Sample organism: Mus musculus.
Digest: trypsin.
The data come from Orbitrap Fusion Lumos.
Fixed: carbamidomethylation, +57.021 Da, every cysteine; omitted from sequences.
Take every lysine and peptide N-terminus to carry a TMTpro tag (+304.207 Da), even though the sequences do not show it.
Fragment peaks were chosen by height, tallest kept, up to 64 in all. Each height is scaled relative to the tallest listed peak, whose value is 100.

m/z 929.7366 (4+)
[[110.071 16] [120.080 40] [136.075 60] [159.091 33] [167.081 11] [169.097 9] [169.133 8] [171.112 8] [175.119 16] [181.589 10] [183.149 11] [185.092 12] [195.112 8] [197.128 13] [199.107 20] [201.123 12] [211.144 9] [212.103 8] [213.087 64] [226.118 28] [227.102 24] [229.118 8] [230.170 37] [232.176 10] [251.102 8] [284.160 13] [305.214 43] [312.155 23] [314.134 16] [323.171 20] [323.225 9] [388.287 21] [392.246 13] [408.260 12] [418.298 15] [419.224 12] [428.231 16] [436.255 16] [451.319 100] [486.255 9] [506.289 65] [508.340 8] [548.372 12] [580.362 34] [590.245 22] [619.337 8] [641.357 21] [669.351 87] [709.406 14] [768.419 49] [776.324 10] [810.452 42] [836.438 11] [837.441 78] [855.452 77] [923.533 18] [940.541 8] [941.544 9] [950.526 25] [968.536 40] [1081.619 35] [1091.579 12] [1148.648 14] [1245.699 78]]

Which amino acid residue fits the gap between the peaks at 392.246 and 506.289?
It works out to 114.043, which fits asparagine (N) (residue mass 114.043).

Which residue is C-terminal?
Lysine, written K.

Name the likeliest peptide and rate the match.
  SNYVSLLPDVYDWPESSLTPPQITEEK - confident

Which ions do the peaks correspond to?
451.319 [y1], 580.362 [y2], 709.406 [y3], 810.452 [y4], 923.533 [y5], 1148.648 [y7], 1245.699 [y8], 392.246 [b1], 506.289 [b2], 669.351 [b3], 768.419 [b4], 855.452 [b5], 968.536 [b6], 1081.619 [b7], 837.441 [b5-H2O], 950.526 [b6-H2O], 641.357 [a3], 940.541 [a6], 171.112 [internal TP-CO], 183.149 [internal LP-CO], 185.092 [internal PD-CO], 195.112 [internal PP], 199.107 [internal TP], 201.123 [internal SL], 211.144 [internal LP], 213.087 [internal PD], 226.118 [internal PQ], 227.102 [internal PE], 312.155 [internal PDV], 314.134 [internal PES], 323.171 [internal PPQ], 436.255 [internal PPQI], 590.245 [internal PDVYD], 776.324 [internal PDVYDW], 136.075 [imm(Y)], 159.091 [imm(W)], 305.214 [whole tag], 941.544 [a6 isotope]

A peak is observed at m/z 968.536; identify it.
What appears at m/z 968.536 is b6, namely the first 6 residues (SNYVSL), charge 1+.

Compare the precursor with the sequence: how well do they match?
By calculation the m/z is 929.7364, which means an error of +0.2 ppm.